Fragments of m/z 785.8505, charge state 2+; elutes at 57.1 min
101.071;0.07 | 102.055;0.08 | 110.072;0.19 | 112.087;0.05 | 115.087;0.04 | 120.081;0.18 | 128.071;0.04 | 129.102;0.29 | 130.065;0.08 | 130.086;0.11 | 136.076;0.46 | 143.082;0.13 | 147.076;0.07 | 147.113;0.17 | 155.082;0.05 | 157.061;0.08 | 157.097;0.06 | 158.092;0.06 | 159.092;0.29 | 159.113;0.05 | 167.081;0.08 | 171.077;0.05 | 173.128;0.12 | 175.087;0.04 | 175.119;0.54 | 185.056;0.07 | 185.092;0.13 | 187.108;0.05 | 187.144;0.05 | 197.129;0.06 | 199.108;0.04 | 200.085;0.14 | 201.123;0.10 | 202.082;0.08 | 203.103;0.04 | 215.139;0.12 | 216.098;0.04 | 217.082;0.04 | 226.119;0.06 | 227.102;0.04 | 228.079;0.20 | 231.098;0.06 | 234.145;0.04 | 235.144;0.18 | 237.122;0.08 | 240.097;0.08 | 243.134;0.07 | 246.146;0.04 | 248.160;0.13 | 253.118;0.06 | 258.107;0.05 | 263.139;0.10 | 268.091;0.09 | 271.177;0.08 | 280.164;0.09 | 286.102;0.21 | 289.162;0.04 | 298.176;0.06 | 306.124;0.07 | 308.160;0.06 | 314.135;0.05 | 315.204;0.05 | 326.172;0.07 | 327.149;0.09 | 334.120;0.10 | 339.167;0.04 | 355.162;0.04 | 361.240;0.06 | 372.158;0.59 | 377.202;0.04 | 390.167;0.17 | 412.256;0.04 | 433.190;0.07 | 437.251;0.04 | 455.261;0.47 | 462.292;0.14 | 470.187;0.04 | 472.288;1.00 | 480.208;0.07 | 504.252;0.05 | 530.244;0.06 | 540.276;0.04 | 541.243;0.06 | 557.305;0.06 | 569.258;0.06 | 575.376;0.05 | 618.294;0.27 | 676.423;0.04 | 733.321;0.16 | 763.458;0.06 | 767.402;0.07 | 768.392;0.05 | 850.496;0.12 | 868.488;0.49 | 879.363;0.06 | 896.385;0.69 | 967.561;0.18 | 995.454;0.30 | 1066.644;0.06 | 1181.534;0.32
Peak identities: y1 (175.119), y2 (289.162), y4 (504.252), y5 (618.294), y6 (733.321), y7 (896.385), y8 (995.454), y9 (1181.534), b2 (243.134), b3 (390.167), y1-NH3 (158.092), y7-NH3 (879.363), b3-CH4SO (326.172), b3-H2O (372.158), a1 (102.055), a2 (215.139), internal M[Oxidation]WV (433.190), imm. Q (101.071), imm. R-NH3 (112.087), imm. Y (136.076), imm. W (159.092)
Leading candidate: ELM[Oxidation]WVYDNSQNR
Chance of being right: 99%
Monoisotopic mass: 1569.6882 Da
Error: -1.1 ppm
Share of listed intensity explained: 36%
Backbone bonds with an ion: 9 of 11
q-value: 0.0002
Organism: Drosophila melanogaster
Observed mass: 1569.686 Da

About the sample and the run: Organism of origin: Drosophila melanogaster. Digest: trypsin. Mass spectrometer Q Exactive, fragmentation HCD.